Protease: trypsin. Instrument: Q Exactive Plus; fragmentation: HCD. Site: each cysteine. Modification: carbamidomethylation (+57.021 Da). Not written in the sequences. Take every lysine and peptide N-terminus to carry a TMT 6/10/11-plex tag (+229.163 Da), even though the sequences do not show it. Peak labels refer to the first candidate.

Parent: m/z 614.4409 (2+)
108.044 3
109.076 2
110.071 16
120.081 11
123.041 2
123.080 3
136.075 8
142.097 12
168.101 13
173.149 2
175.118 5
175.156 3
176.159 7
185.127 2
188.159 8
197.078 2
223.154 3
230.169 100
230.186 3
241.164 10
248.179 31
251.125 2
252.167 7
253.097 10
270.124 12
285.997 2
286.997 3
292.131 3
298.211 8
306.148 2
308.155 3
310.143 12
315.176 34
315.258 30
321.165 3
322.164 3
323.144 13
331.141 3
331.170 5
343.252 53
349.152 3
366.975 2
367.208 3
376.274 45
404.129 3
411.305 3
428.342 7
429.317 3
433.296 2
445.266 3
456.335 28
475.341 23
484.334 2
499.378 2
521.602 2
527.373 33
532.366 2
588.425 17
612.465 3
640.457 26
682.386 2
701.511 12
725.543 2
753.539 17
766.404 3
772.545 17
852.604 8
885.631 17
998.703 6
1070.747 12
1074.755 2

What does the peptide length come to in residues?
7 amino acid residues.

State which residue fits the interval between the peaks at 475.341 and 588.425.
The observed gap, 113.084, agrees with the residue mass of leucine or isoleucine (L/I), 113.084.

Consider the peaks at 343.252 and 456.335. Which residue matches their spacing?
The gap is 113.083, which matches leucine or isoleucine (L/I), residue mass 113.084.

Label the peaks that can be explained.
185.13 (int. IA), 230.17 (intact tag), 298.21 (int. IAL), 315.26 (a1), 343.25 (b1), 376.27 (y1), 428.34 (a2), 456.34 (b2), 475.34 (y2), 499.38 (a3), 527.37 (b3), 588.43 (y3), 612.47 (a4), 640.46 (b4), 701.51 (y4), 725.54 (a5), 753.54 (b5), 772.55 (y5), 852.60 (b6), 885.63 (y6)

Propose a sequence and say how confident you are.
LIALLVK, probability 99%